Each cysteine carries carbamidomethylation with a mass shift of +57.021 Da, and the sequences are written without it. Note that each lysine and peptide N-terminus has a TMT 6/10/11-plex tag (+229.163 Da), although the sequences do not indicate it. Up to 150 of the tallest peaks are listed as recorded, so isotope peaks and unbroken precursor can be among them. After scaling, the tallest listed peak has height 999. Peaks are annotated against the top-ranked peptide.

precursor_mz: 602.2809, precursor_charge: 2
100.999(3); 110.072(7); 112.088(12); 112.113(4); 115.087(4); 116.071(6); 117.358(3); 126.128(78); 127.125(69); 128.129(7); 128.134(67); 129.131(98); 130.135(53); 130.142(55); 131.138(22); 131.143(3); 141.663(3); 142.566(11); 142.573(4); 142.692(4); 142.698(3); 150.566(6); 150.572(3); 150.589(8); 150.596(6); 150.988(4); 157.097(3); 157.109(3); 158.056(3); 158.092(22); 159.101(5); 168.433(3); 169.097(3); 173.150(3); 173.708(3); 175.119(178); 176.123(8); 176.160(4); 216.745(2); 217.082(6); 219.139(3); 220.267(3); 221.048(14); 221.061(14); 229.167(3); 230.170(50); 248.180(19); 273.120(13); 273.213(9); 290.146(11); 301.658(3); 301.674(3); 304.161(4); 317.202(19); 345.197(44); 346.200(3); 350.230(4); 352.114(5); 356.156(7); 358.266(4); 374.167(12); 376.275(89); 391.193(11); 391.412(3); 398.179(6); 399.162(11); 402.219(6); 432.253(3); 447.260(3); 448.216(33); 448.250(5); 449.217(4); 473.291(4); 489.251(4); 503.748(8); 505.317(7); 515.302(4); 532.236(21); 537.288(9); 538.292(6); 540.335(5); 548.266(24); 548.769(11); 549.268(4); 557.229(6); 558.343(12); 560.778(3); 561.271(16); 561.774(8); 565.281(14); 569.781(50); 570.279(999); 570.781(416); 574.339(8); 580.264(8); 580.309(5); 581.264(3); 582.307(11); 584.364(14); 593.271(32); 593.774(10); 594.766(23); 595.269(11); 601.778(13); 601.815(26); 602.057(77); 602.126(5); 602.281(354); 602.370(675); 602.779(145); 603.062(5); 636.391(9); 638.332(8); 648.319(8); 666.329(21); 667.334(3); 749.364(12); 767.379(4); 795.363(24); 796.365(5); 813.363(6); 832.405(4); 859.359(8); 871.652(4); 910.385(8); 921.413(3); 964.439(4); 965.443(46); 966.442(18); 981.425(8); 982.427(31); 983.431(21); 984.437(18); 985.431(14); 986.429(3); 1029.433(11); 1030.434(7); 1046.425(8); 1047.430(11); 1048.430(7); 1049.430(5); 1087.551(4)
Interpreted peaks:
mz,ion
175.119,y1 +R
290.146,y2 +D
391.193,y3 +T
859.359,y7
345.197,b1 +D
402.219,b2 +G
565.281,b3 +Y
666.329,b4 +T
813.363,b5 +M[Oxidation]
1029.433,b7 +TD
157.109,y1-H2O
158.092,y1-NH3
273.120,y2-NH3
374.167,y3-NH3
795.363,y7-CH4SO
648.319,b4-H2O
749.364,b5-CH4SO
965.443,b7-CH4SO
317.202,a1
537.288,a3
638.332,a4
570.279,precursor-CH4SO++
593.271,precursor-H2O++
602.281,precursor++
112.088,imm. R-NH3
230.170,whole tag
126.128,reporter
127.125,reporter
128.129,reporter
128.134,reporter
129.131,reporter
130.135,reporter
130.142,reporter
131.138,reporter
131.143,reporter
176.123,y1 M+1
346.200,b1 M+1
538.292,a3 M+1
570.781,precursor-CH4SO++ M+1
593.774,precursor-H2O++ M+1
602.779,precursor++ M+1
667.334,b4 M+1
796.365,y7-CH4SO M+1
966.442,b7-CH4SO M+1
1030.434,b7 M+1
Best match: DGYTM[Oxidation]TDR
Assignment confidence: 0.99
Mods: oxidation on M5
Formula: C46[13C]4H79N12[15N]O19S
Theoretical neutral mass: 1202.5440 Da
Precursor mass error: +2.7 ppm
Explained intensity: 65%
Backbone bonds with an ion: 7 of 7
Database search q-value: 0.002
Protein's organism: Oceanidesulfovibrio marinus
Neutral mass: 1202.547 Da
Stretches of unproven order: none

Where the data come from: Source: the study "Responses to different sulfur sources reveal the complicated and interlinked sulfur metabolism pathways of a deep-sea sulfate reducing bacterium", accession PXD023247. Taxon: Oceanidesulfovibrio marinus. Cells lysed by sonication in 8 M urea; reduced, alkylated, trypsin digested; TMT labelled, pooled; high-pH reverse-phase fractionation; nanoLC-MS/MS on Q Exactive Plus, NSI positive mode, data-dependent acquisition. Conditions of this sample: run type: fraction series; strain: CS1; material: cells. Cleaved with trypsin. The mass spectrometer used was Q Exactive Plus, with HCD as the fragmentation method.